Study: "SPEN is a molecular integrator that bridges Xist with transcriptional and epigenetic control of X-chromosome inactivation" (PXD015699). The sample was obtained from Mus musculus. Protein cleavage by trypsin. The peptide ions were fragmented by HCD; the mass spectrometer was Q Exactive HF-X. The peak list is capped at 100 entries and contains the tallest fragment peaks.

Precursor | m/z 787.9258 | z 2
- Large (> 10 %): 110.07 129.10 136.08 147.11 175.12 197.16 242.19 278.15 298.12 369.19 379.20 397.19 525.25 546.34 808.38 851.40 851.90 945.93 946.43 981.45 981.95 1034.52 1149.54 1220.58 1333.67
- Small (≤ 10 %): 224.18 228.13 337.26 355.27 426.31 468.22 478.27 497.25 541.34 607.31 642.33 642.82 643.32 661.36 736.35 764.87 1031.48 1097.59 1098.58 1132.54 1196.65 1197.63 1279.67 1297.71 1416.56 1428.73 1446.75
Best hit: KLLADANLEEVTMK (99%)
Modifications: none | Theoretical neutral mass: 1573.8385 Da | Share of listed intensity explained: 40% | Cleavages seen: 11 of 13 | From protein: Protein DEK (Dek, Q7TNV0) | Species: Mus musculus | Measured neutral mass: 1573.837 Da | Order not shown by the fragments: A6-L8
Fragment ions: [(147.11, "y1 +K"), (278.15, "y2 +M"), (379.20, "y3 +T"), (478.27, "y4 +V"), (607.31, "y5 +E"), (736.35, "y6 +E"), (1034.52, "y9 +ANL"), (1149.54, "y10 +D"), (1220.58, "y11 +A"), (1333.67, "y12 +L"), (1446.75, "y13 +L"), (242.19, "b2 +KL"), (355.27, "b3 +L"), (426.31, "b4 +A"), (541.34, "b5 +D"), (1196.65, "b11"), (1297.71, "b12 +T"), (129.10, "y1-H2O"), (224.18, "b2-H2O"), (337.26, "b3-H2O")]